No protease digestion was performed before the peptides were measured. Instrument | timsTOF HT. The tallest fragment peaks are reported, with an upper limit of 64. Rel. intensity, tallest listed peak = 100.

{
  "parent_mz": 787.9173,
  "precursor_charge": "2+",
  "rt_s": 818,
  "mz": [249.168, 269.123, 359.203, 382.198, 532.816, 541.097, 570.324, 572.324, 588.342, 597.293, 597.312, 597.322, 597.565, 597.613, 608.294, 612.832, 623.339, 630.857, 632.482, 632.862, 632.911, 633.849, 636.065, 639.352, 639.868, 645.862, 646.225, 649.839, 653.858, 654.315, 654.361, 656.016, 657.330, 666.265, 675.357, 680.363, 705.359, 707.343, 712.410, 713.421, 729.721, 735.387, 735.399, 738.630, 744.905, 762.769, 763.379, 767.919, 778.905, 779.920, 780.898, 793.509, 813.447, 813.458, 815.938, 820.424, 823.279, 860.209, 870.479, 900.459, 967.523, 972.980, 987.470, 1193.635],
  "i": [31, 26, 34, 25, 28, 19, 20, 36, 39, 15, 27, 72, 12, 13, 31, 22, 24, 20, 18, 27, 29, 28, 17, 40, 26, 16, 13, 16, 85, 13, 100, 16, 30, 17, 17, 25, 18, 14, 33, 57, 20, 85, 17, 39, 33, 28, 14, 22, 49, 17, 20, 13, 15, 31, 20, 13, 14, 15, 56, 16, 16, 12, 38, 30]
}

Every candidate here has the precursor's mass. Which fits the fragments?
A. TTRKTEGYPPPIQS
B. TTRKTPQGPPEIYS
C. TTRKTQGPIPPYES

B - TTRKTPQGPPEIYS.

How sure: almost certain, 99%
Peak assignments:
b3	359.203
y3	382.198
b5-H2O	570.324
b5	588.342
b11++	597.322
y5	608.294
b12++	653.858
b12++ isotope	654.361
y6	705.359
b13++	735.387
precursor-H2O++	778.905
b7	813.458
b8	870.479
b9	967.523
y9	987.470
b11	1193.635